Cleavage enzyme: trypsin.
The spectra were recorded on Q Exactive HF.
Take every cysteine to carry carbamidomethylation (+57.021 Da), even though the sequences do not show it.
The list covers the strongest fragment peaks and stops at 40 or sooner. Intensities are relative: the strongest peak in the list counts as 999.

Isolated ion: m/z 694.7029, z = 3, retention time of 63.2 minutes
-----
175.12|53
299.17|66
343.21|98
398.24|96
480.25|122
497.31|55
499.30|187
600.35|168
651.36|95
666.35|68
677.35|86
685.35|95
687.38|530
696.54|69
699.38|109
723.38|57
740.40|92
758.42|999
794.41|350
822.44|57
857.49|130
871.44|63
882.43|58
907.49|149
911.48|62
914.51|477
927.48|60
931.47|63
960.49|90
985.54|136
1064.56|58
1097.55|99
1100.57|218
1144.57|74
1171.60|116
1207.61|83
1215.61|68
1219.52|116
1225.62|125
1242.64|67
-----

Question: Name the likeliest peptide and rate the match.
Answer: {"VAAGVVANGTAADAGVASTGVAPR": 0.99}

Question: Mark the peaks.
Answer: 175.12 (y_1), 343.21 (y_3), 499.30 (y_5), 600.35 (y_6), 687.38 (y_7), 758.42 (y_8), 857.49 (y_9), 914.51 (y_10), 985.54 (y_11), 1100.57 (y_12), 1171.60 (y_13), 1242.64 (y_14), 299.17 (b_4), 398.24 (b_5), 497.31 (b_6), 1097.55 (b_13), 1225.62 (b_15), 740.40 (y_8-H2O), 822.44 (b_10-H2O), 1207.61 (b_15-H2O)

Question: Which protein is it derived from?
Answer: Fop carboxy-terminal duplication domain protein (BN1205_054360, B9QHN7, Toxoplasma gondii), residues 214 to 237.